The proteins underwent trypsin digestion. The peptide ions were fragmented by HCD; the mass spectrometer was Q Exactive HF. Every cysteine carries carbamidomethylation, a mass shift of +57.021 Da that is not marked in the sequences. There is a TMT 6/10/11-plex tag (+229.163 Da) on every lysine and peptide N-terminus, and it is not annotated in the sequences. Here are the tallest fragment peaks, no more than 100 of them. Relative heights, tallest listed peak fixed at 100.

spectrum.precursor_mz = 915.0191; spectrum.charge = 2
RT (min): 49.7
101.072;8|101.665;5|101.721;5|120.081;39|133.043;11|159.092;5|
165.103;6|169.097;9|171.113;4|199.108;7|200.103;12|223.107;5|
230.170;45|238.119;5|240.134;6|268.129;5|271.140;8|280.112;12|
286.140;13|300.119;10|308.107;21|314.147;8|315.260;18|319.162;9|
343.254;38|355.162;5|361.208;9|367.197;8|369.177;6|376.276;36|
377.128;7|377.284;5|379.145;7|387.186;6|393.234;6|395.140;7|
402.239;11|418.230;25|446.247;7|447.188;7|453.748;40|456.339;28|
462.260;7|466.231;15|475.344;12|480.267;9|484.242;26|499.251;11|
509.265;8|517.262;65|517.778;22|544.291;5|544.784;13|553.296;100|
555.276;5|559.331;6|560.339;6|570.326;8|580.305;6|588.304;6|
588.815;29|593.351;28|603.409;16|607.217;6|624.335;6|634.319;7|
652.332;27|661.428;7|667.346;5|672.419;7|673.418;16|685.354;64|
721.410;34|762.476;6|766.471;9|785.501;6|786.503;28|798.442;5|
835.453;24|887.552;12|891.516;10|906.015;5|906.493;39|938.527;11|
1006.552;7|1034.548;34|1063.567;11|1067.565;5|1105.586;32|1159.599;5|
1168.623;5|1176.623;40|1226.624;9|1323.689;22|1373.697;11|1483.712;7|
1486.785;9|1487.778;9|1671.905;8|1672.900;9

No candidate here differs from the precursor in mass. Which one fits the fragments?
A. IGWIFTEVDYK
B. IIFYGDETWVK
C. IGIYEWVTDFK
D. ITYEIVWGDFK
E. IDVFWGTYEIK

IIFYGDETWVK, listed as B. Matched fragment ions of the b and y series: 3 for A, 17 for B, 3 for C, 3 for D and 3 for E.

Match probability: 0.99
What each peak is:
376.276: y1
475.344: y2
661.428: y3
762.476: y4
891.516: y5
1006.552: y6
1063.567: y7
1226.624: y8
1373.697: y9
1486.785: y10
343.254: b1
456.339: b2
603.409: b3
766.471: b4
938.527: b6
1067.565: b7
1168.623: b8
315.260: a1
906.015: parent-H2O^2+
906.493: parent-NH3^2+
120.081: imm F
159.092: imm W
230.170: cleaved tag
1487.778: y10 isotope